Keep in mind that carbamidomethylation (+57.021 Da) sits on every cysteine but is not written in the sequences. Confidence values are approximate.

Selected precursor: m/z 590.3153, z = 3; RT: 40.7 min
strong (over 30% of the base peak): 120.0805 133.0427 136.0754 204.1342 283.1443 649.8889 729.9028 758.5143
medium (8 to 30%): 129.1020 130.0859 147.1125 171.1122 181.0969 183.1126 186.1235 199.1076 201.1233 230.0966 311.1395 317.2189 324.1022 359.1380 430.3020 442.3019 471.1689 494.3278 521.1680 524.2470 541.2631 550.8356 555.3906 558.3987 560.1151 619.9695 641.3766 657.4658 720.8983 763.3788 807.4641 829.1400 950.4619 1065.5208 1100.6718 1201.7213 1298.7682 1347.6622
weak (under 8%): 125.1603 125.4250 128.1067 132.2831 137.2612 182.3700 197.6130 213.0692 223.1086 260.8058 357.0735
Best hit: FYCPTDNITVKLIGK (confidence 99%)
Chemical formula: C81H129N19O23S; Intensity explained: 82%; Measured neutral mass: 1767.924 Da; Residues the ladder does not order: F1-Y2, D6-I8
Assignments: Imm-F = 120.08, y1-H2O = 129.10, y1-NH3 = 130.09, Imm-C(cam) = 133.04, Imm-Y = 136.08, y1 = 147.11, internal IG = 171.11, internal PT-H2O = 181.10, internal TV-H2O = 183.11, y2-H2O = 186.12, internal PT = 199.11, internal TV = 201.12, y2 = 204.13, a2 = 283.14, b2 = 311.14, y3 = 317.22, internal YC = 324.10, internal CPT = 359.14, y4 = 430.30, internal ITVK = 442.30, b3 = 471.17, internal PTDNI = 541.26, y10++ = 550.84, y5 = 558.40, y12-NH3++ = 641.38, y12++ = 649.89, y6 = 657.47, y13-H2O++ = 720.90, y13++ = 729.90, y7 = 758.51, y10 = 1100.67, y11 = 1201.72, y12 = 1298.77

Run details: The biological source of the sample is Prevotella intermedia ATCC 25611 = DSM 20706. Conditions of this sample: strain: ATCC 25611; medium: brain-heart infusion and tryptic soy broth with hemin, vitamin K and cysteine; time: 24 h growth. Cleavage enzyme: trypsin. Instrument for these spectra: Orbitrap Fusion Lumos.